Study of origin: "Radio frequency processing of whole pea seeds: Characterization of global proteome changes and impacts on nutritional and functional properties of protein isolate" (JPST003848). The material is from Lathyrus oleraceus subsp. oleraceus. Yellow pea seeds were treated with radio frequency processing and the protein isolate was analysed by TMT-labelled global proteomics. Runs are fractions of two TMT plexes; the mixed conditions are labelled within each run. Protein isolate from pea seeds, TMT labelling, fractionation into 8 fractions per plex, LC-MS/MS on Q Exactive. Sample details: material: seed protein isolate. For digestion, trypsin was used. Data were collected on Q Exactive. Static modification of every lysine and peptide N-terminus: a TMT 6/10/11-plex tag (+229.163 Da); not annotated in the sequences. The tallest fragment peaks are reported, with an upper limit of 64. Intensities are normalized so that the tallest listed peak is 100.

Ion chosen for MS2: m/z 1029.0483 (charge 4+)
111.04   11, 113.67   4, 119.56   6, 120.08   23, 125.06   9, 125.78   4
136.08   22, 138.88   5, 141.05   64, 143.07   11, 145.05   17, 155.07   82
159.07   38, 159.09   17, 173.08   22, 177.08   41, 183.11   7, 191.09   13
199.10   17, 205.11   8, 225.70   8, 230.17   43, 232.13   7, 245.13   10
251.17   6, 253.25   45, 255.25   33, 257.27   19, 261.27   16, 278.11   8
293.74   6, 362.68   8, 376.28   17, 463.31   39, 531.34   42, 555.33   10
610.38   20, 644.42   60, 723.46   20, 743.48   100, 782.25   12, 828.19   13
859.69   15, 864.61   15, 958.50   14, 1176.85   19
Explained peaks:
immonium F: 120.08
immonium Y: 136.08
immonium W: 159.09
tag ion: 230.17
y1: 376.28
y2: 463.31
b3: 531.34
y3: 610.38
b4: 644.42
y4: 723.46
b5: 743.48
Best candidate: STIIVPFSGISWFLDLFNYYVNPDDQELFSK (confidence 60%)
Precursor neutral mass: 4112.164 Da